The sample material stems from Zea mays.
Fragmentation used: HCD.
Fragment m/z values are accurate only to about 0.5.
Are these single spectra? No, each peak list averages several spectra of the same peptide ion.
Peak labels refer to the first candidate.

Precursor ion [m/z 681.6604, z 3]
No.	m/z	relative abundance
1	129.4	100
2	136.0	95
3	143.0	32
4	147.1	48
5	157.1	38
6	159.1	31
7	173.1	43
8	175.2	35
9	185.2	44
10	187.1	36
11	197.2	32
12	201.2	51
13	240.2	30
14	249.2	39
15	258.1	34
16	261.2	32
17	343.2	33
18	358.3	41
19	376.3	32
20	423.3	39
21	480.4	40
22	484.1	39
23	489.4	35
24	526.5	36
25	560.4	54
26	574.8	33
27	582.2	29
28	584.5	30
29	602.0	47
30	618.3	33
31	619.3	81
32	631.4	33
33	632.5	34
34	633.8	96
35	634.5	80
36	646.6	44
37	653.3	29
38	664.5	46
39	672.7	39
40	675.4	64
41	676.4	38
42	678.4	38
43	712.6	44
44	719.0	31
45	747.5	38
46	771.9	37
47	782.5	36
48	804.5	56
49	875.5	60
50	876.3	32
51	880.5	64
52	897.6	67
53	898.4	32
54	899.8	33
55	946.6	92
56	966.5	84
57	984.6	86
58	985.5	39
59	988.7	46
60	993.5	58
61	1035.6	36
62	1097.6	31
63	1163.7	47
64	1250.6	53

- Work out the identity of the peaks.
    147.1 y1+ +K
  261.2 y2+ +N
  376.3 y3+ +D
  489.4 y4+ +L
  618.3 y5+ +E
  675.4 y6+ +G
  804.5 y7+ +E
  875.5 y8+ +A
  946.6 y9+ +A
  631.4 y12++ +DSL
  619.3 b5+
  782.5 b6+ +Y
  897.6 b7+ +D
  984.6 b8+ +S
  1097.6 b9+ +L
  876.3 y8+ M+1
  898.4 b7+ M+1
  985.5 b8+ M+1

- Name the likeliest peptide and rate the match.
  RIEGYYDSLAAEGELDNK, 0.99

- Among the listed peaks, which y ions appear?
  y1, y2, y3, y4, y5, y6, y7, y8, y9 and y12.

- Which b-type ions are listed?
  b5, b6, b7, b8 and b9.

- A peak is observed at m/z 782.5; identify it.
  What appears at m/z 782.5 is b6+, namely the first 6 residues (RIEGYY), charge 1+.